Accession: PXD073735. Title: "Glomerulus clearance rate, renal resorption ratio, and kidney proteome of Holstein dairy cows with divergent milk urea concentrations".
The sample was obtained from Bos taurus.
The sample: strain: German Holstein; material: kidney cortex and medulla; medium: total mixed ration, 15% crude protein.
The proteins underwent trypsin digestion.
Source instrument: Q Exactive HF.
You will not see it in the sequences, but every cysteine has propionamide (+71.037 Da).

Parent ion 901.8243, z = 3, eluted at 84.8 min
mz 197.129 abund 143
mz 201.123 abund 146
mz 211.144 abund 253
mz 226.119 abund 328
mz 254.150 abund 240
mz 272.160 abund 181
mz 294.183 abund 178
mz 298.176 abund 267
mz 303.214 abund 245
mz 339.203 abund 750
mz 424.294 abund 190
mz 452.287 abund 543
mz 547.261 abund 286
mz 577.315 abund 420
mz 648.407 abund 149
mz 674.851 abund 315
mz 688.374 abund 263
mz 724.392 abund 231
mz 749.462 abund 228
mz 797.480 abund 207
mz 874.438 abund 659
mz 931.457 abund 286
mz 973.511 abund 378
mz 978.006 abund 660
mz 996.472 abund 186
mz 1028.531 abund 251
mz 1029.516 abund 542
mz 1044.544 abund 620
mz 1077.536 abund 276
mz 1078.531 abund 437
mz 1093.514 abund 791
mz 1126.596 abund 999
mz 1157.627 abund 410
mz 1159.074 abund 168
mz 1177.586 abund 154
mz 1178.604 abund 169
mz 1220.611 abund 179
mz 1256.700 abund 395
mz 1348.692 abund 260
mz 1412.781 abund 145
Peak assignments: 197.129 -> internal-PV | 201.123 -> internal-VT | 211.144 -> b2 | 226.119 -> internal-PQ | 298.176 -> internal-PVT | 303.214 -> y2 | 339.203 -> b3 | 424.294 -> a4 | 452.287 -> b4 | 648.407 -> b6 | 688.374 -> y6 | 749.462 -> b7 | 874.438 -> y8 | 973.511 -> y9 | 978.006 -> y20 2+ | 1028.531 -> y21 2+ | 1044.544 -> y10 | 1126.596 -> y23 2+ | 1157.627 -> y11 | 1256.700 -> y12 | 1348.692 -> b14 | 1412.781 -> y14
Peptide candidates:
1. LPQLPVTPGMEGAGVVIAVGEGVNDRK, probability 99%
Molecular formula: C118H199N33O37S
Error: +3.2 ppm
Bond coverage: 14 of 26
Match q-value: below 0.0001
Protein match: Synaptic vesicle membrane protein VAT-1 homolog (VAT1, F1MUP9)
Location: 112-138
Taxon: Bos taurus